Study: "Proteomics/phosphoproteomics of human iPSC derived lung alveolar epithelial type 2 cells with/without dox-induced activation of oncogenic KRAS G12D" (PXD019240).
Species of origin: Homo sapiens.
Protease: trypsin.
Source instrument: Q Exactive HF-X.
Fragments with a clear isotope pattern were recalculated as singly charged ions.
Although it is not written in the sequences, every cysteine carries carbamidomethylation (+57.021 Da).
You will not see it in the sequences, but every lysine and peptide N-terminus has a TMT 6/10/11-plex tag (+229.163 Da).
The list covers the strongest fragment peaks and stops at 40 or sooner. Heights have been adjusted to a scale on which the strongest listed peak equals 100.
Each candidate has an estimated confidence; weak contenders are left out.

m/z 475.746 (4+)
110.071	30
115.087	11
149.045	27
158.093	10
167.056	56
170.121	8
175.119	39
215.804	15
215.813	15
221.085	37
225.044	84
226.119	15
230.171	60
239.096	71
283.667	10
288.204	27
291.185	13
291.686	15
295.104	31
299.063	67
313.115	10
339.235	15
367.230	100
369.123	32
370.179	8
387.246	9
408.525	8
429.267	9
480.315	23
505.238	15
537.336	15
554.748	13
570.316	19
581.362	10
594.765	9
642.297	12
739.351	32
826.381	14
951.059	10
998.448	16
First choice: HLTPPQGNSPHSNER
Confidence: 0.99
Other contenders: none
Modifications: only the fixed ones | Chemical formula: C77[13C]4H127N26[15N]O26 | Calculated mass: 1898.9550 Da | Explained intensity: 39% | Bond coverage: 8 of 14 | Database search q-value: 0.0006 | Source protein: Protein Shroom3 (SHROOM3, Q8TF72) | Position in protein: 574-588 | Taxon: Homo sapiens
Identified fragments: 367.230 is b1, 230.171 is whole tag, 175.119 is y1, 739.351 is y6, 110.071 is H immonium, 480.315 is b2, 505.238 is y4, 339.235 is a1, 826.381 is y7, 291.185 is b3++, 554.748 is y10-NH3++, 642.297 is y5, 158.093 is y1-NH3, 581.362 is b3, 370.179 is y6++